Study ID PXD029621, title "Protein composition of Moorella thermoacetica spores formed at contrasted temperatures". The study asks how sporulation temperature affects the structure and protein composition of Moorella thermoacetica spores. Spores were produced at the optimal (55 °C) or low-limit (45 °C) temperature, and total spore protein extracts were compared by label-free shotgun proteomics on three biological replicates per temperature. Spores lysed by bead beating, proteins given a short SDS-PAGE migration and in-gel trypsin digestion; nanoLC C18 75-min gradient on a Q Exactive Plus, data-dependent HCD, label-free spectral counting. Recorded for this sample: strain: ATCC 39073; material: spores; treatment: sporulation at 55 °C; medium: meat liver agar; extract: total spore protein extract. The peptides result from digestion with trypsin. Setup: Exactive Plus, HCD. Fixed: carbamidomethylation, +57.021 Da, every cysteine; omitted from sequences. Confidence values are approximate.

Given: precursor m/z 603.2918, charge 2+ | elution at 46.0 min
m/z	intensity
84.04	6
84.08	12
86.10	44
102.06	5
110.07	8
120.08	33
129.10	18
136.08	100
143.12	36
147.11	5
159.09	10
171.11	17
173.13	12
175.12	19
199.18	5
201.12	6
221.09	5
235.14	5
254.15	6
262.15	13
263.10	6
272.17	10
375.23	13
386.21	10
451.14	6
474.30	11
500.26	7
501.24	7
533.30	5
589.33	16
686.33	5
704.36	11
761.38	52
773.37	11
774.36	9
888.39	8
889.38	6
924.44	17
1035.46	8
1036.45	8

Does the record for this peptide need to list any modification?
Yes. On the peptide: cyclisation to pyroglutamate on the N-terminus.

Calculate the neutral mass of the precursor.
Computed: 1204.569 Da. Method: (m/z − 1.00728) × 2.

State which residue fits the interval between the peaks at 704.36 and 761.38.
Spacing 57.02 -> glycine (G), residue mass 57.02.

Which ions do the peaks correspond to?
175.12: y1
262.15: y2
375.23: y3
474.30: y4
589.33: y5
704.36: y6
761.38: y7
924.44: y8
84.04: a1
254.15: a3
143.12: internal AV-CO
171.11: internal AV
173.13: internal IS-CO
201.12: internal IS
221.09: internal YG
451.14: internal YGDD
86.10: immonium L/I
136.08: immonium Y

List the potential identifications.
(pyro)-QAVYGDDVISR
Match confidence: 99%

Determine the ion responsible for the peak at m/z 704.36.
The ion y6 accounts for m/z 704.36: the last 6 residues (DDVISR), charge 1+.

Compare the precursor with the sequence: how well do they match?
The computed m/z is 603.2935; the error is therefore -2.8 ppm.

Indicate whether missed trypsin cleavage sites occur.
Count: 0.